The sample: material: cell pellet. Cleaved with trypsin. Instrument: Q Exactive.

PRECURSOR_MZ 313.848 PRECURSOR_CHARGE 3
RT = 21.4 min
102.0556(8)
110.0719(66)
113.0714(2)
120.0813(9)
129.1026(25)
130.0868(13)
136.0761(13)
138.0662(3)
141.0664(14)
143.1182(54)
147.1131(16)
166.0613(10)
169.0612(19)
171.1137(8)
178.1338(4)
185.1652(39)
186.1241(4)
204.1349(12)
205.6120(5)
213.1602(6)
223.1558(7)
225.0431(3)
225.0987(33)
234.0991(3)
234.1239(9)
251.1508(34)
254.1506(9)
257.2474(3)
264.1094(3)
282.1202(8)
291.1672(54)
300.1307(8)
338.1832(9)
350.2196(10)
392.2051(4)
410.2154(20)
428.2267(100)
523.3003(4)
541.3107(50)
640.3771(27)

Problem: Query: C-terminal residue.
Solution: K, lysine.

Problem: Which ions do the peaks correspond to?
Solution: 147.1131 -> y1, 204.1349 -> y2, 291.1672 -> y3, 428.2267 -> y4, 541.3107 -> y5, 640.3771 -> y6, 129.1026 -> y1-H2O, 130.0868 -> y1-NH3, 186.1241 -> y2-H2O, 410.2154 -> y4-H2O, 205.6120 -> y4-H2O++, 523.3003 -> y5-H2O, 169.0612 -> b2-H2O, 102.0556 -> a1, 143.1182 -> int GI-CO, 171.1137 -> int GI, 185.1652 -> int IV-CO, 213.1602 -> int IV, 223.1558 -> int LH-CO, 225.0987 -> int HS, 251.1508 -> int LH, 264.1094 -> int HSG-H2O, 282.1202 -> int HSG, 338.1832 -> int LHS, 350.2196 -> int VLH, 110.0719 -> imm. H

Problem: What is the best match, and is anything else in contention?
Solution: EGIVLHSGK 99%

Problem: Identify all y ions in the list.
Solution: y1, y2, y3, y4, y5 and y6.